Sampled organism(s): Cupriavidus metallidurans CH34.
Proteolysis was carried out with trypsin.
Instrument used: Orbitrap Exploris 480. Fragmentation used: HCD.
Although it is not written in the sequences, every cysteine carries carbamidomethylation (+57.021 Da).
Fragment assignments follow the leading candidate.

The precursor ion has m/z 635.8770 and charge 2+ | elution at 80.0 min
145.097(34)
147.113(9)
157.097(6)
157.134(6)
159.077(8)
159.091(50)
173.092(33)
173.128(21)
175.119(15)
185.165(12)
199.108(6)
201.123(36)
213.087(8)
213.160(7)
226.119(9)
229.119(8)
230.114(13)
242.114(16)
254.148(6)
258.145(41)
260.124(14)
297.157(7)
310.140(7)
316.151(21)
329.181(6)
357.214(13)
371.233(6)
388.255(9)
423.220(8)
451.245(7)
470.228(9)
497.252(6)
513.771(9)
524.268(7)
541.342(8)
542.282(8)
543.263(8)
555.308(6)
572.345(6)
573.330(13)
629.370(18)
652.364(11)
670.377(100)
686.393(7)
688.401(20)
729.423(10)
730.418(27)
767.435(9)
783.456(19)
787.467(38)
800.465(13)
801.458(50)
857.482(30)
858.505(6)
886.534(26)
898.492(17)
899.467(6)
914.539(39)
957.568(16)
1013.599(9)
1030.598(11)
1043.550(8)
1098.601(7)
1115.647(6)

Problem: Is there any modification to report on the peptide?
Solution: None.

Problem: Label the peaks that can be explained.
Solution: 175.119 [y1 +R]; 572.345 [y6]; 629.370 [y7 +G]; 730.418 [y8 +T]; 801.458 [y9 +A]; 914.539 [y10 +L]; 1013.599 [y11 +V]; 258.145 [b3 +SGI]; 357.214 [b4 +V]; 541.342 [b6 +LA]; 783.456 [y9-H2O]; 230.114 [ATG internal]

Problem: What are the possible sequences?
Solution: SGIVLATGGGAVLR (confidence 0.99)
Likely also present: TASLDIPPDLTK/2 at m/z 635.85, with 147.113 [y1]; 173.092 [b2]; 260.124 [b3]; 670.377 [y6]; 898.492 [y8]; 1098.601 [y10]